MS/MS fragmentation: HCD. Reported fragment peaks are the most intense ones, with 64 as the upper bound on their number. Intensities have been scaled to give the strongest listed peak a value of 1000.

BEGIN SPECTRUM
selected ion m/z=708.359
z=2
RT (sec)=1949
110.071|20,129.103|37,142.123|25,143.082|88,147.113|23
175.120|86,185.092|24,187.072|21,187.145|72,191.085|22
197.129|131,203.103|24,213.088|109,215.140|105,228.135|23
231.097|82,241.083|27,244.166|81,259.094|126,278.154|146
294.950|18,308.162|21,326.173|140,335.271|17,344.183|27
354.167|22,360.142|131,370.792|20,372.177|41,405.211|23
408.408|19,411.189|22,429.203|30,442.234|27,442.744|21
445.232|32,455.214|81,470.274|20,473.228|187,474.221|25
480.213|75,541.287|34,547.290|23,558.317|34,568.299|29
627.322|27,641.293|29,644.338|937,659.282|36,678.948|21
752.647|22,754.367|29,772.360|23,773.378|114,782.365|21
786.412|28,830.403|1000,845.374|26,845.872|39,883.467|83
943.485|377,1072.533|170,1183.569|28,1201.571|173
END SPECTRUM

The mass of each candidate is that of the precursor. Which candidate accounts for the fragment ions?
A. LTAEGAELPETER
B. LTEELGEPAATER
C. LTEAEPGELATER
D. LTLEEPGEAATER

Option B, LTEELGEPAATER.

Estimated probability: 0.99
Matched peaks: 143.082 [int AA] | 175.120 [y1] | 187.072 [int GE] | 187.145 [a2] | 197.129 [b2-18] | 203.103 [int TE-28] | 213.088 [int TE-18] | 215.140 [b2] | 231.097 [int TE] | 241.083 [int EE-18] | 259.094 [int EE] | 326.173 [b3-18] | 344.183 [b3] | 354.167 [int EEL-18] | 360.142 [int TEE] | 372.177 [int EEL] | 405.211 [y3] | 429.203 [int EELG] | 445.232 [a4] | 455.214 [b4-18] | 473.228 [b4] | 547.290 [y5] | 568.299 [b5-18] | 644.338 [y6] | 754.367 [b7-18] | 773.378 [y7] | 830.403 [y8] | 943.485 [y9] | 1072.533 [y10] | 1183.569 [y11-18] | 1201.571 [y11]